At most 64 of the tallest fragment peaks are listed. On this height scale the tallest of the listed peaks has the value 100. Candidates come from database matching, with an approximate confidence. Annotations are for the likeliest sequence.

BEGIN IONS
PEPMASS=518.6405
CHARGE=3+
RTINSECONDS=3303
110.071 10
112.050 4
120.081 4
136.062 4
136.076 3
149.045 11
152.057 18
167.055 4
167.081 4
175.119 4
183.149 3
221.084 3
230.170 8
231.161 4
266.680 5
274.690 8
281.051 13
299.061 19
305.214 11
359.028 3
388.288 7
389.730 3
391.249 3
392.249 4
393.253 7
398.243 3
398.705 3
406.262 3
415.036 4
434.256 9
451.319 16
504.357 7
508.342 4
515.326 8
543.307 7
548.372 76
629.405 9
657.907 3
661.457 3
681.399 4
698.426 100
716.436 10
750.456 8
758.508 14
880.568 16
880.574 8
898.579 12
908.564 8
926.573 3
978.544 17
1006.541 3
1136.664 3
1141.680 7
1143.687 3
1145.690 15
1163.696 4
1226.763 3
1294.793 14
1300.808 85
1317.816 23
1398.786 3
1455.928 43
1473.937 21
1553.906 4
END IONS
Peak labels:
mz,ion
451.319,y1
548.372,y2
274.690,y2^2
661.457,y3
758.508,y4
231.161,b1^2
266.680,b2^2
629.405,b3
398.705,b4^2
1006.541,b6
515.326,b2-NH3
698.426,b4-H3PO4
398.243,b5-H3PO4^2
908.564,b6-H3PO4
504.357,a2
978.544,a6
1553.906,p
305.214,intact tag
Likeliest peptide: [+304.2071]-RAPS[+79.9663]PIPK[+304.2071]
Match probability: 99%
Mods: a TMTpro tag on the N-terminus, phosphorylation on S4 and a TMTpro tag on K8
Mass error: +0.6 ppm
Bond coverage: 7 of 7
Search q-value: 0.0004
Residues whose order the peaks leave open: none

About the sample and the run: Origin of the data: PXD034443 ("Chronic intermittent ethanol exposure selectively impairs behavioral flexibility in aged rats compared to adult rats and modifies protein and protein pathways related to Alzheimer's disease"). The specimen is from Rattus norvegicus. Conditions of this sample: material: hippocampus; time: young adult (8 weeks old at start); extract: phosphopeptide enrichment; tmt mix: ethanol gavage and water gavage rats; fraction: 10. Peptides were produced with trypsin as the protease. Note that the instrument was Q Exactive HF.